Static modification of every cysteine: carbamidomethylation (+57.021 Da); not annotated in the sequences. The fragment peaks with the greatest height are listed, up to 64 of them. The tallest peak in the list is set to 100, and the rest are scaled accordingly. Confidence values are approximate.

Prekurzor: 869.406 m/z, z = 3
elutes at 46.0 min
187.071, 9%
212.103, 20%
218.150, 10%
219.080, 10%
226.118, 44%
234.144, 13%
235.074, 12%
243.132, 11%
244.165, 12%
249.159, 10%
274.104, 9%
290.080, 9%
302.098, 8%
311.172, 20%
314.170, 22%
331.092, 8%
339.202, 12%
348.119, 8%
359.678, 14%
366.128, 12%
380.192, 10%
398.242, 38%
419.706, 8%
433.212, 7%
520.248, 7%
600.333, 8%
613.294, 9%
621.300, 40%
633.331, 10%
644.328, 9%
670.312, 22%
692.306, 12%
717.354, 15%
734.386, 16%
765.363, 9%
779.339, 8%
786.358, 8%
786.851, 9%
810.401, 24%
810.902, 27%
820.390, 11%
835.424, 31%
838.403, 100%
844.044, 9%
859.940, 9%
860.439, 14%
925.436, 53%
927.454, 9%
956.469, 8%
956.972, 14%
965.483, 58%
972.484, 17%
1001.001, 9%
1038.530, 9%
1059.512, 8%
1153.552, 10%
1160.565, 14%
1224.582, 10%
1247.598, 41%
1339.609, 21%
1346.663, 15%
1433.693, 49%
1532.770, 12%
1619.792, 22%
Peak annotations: y2+ at 218.150, y5+ at 613.294, y6+ at 670.312, y8+ at 838.403, y8++ at 419.706, y9+ at 925.436, y10+ at 1038.530, y11+ at 1153.552, y12+ at 1224.582, y13+ at 1339.609, y8-H2O+ at 820.390, internal-PAG at 226.118, internal-DAD at 302.098
Putative peptide: NLENRFSGWYDADLSPAGHEEAK - fairly high, 90%
Formula: C114H164N32O39
Bonds covered: 9 of 22
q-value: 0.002
Protein's organism: Homo sapiens
Termini: one end was not made by the enzyme
Residues whose order the peaks leave open: N1-Y10, P16-A17, H19-E21, A22-K23

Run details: The sample is from Homo sapiens. Recorded for this sample: strain: A549; material: cells; extract: PGAM1 immunoprecipitate, in-gel digest. Digestion enzyme: trypsin. The mass spectrometer used was Q Exactive HF, with HCD as the fragmentation method.